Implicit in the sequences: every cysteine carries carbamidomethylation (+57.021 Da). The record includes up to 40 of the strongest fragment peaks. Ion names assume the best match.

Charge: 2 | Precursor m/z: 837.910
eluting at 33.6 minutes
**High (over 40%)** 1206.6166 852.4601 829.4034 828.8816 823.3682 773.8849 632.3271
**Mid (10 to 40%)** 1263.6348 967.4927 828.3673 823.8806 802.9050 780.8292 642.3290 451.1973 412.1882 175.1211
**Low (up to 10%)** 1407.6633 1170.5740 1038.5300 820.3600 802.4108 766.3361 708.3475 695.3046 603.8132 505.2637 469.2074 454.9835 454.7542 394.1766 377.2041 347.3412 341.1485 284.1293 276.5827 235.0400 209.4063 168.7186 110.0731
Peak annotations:
773.8849 y15^2
852.4601 y7
823.3682 b10
829.4034 precursor-17^2
632.3271 y12^2
1206.6166 y11
1263.6348 y12
412.1882 b5
175.1211 y1
967.4927 y8
642.3290 y5
451.1973 b6-18
505.2637 y4
603.8132 y11^2
469.2074 b6
1038.5300 y9
708.3475 b9
394.1766 b5-18
1170.5740 b13
377.2041 y3
284.1293 PGE internal
341.1485 GPGE internal
110.0731 imm. H
ID: AGPGEGPAADPLHQAMR (0.99)
Theoretical neutral mass: 1673.7944 Da; Cleavages seen: 10 of 16; Source protein: Bcl-2-like protein 2 (BCL2L2, Q92843); Location: 31-47; Species: Homo sapiens; Neutral mass: 1673.805 Da; Order not fixed by the main ion series: A1-G2, P3-E5, P7-A8, P11-L12, A15-M16

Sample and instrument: The sample was obtained from Homo sapiens. The data were collected using HCD fragmentation.